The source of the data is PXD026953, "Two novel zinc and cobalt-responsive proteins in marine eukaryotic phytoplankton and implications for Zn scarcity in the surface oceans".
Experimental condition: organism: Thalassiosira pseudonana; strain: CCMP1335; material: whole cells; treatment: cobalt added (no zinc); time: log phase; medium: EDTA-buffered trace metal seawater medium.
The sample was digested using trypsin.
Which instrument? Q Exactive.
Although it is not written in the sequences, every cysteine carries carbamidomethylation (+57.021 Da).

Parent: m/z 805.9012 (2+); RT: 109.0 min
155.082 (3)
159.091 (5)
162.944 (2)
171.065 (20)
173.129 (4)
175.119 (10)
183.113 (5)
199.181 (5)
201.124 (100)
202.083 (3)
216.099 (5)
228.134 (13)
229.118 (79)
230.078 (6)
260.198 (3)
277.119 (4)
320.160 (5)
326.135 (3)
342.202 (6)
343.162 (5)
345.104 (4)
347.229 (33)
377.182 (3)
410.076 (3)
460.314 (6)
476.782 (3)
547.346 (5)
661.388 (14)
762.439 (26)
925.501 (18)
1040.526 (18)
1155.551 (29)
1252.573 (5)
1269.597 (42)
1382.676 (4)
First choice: DLLNDDYTNSISLK
Estimated confidence: 99%
Modifications: none; Formula: C69H111N17O27; Precursor error: +2.7 ppm; Explained intensity: 85%; Bond coverage: 11 of 13; Protein: Uncharacterized protein (THAPSDRAFT_25918, B8BQH4); Residues: 14-27; Order taken from the database: D1-L2, L13-K14
Annotation: 260.198 is y2+ +LK; 347.229 is y3+ +S; 460.314 is y4+ +I; 547.346 is y5+ +S; 661.388 is y6+ +N; 762.439 is y7+ +T; 925.501 is y8+ +Y; 1040.526 is y9+ +D; 1155.551 is y10+ +D; 1269.597 is y11+ +N; 1382.676 is y12+ +L; 229.118 is b2+ +DL; 342.202 is b3+ +L; 1252.573 is y11-NH3+; 201.124 is a2+; 202.083 is internal-NS; 216.099 is internal-TN; 228.134 is internal-LN; 230.078 is internal-ND; 343.162 is internal-LND; 345.104 is internal-NDD